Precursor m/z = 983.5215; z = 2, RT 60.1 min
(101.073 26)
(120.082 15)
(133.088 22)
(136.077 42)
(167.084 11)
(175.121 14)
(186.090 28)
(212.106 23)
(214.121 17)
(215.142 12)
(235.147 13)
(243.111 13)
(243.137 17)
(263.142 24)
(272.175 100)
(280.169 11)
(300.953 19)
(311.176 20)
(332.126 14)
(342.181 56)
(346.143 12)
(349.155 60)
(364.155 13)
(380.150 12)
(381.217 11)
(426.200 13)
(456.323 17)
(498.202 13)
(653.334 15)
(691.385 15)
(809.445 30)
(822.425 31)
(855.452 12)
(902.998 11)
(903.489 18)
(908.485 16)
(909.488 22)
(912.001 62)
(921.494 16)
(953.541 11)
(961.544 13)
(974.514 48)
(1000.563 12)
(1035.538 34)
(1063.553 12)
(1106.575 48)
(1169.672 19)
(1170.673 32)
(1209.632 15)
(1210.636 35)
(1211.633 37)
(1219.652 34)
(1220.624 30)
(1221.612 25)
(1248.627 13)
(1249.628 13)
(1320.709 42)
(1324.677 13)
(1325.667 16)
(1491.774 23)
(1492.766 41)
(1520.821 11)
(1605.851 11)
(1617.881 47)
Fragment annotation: [(101.073, "a1"), (136.077, "Imm-Y"), (175.121, "y1"), (186.090, "b2"), (332.126, "b3-NH3"), (349.155, "b3"), (691.385, "y6"), (809.445, "y15(2+)"), (822.425, "y7"), (903.489, "y8-H2O"), (921.494, "y8"), (974.514, "precursor-H2O(2+)"), (1035.538, "y9"), (1106.575, "y10"), (1219.652, "y11"), (1320.709, "y12"), (1520.821, "y14"), (1617.881, "y15")]
Top candidate: QGYPSLTLANVMNSTLTR, high
Modified residues: none
Cleavages seen: 11 of 17
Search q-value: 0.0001
Measured neutral mass: 1965.028 Da

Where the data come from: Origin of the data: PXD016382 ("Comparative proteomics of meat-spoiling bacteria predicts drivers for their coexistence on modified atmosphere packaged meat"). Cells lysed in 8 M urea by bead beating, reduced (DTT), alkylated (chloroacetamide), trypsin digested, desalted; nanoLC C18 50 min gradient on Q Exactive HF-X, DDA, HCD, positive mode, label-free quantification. Experimental condition: material: bacterial cells; medium: meat simulation medium; time: exponential growth phase. Proteins were cut into peptides with trypsin. Recorded with HCD fragmentation (instrument: Q Exactive HF-X).